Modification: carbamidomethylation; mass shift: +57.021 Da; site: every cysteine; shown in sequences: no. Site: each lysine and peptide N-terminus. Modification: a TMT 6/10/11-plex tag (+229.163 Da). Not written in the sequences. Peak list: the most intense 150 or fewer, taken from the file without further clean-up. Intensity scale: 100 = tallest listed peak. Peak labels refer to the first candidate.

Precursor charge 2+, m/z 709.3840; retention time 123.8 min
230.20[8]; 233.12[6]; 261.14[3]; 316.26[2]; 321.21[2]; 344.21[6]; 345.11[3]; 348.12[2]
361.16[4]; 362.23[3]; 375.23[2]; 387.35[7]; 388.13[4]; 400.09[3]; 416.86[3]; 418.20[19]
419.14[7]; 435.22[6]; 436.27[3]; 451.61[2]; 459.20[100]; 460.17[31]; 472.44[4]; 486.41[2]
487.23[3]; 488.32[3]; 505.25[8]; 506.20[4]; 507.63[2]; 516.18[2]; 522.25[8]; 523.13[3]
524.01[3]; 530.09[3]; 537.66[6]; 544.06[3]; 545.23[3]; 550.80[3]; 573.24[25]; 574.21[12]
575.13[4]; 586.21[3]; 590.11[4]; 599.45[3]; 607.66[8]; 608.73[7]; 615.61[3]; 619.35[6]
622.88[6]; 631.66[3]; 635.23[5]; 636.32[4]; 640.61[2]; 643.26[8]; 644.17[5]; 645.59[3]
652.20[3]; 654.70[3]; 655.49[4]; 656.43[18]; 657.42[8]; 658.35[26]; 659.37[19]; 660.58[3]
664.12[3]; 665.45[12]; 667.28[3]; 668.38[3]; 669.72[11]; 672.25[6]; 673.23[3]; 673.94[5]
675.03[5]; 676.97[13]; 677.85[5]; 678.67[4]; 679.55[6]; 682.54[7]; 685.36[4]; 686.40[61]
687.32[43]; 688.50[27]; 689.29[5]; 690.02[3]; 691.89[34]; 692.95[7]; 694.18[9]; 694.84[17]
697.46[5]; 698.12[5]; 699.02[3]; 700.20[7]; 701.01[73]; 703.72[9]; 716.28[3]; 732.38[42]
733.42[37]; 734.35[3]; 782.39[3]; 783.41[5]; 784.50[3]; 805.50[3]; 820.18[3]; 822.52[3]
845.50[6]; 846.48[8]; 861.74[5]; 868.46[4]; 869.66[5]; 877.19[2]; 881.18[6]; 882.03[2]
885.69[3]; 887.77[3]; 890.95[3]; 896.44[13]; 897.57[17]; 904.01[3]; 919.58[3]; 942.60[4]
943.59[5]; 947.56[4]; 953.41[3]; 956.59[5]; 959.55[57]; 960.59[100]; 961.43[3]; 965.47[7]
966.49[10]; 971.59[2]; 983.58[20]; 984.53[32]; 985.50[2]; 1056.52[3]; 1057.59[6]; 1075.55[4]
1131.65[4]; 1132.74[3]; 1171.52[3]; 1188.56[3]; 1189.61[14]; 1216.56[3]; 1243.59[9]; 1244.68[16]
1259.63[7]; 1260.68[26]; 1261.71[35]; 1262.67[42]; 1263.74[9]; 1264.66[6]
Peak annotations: 316.26 -> a2, 344.21 -> b2, 418.20 -> y3-NH3, 419.14 -> y3-NH3+i, 435.22 -> y3, 459.20 -> b3, 460.17 -> b3+i, 505.25 -> y4-NH3, 522.25 -> y4, 523.13 -> y4+i, 573.24 -> b4, 574.21 -> b4+i, 658.35 -> a5, 668.38 -> b5-H2O, 686.40 -> b5, 732.38 -> y6, 783.41 -> b6, 845.50 -> y7, 896.44 -> b7, 959.55 -> y8, 966.49 -> b8-NH3, 983.58 -> b8, 1056.52 -> y9-H2O, 1131.65 -> y10, 1132.74 -> y10+i, 1243.59 -> b10
Best candidate: GGDNIPLSPYR
Estimated confidence: confident
Modified residues: only the fixed ones
Chemical formula: C60[13C]4H101N16[15N]O19
Theoretical neutral mass: 1416.7564 Da
Error: -2.1 ppm
Bond coverage: 9 of 10
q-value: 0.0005
Taxon: Rattus norvegicus
Order not shown by the fragments: P9-Y10

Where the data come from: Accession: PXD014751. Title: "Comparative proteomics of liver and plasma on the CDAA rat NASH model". The sample under study is from Rattus norvegicus. Sample conditions: strain: Han Wistar (RjHan:WI); time: 12 weeks on diet; diet: CDAA and CSAA animals mixed in one TMT plex. The digest was prepared with trypsin. Fragmentation: CID; instrument: Orbitrap Fusion Lumos. The fragment scans are low resolution (about ±0.5 m/z).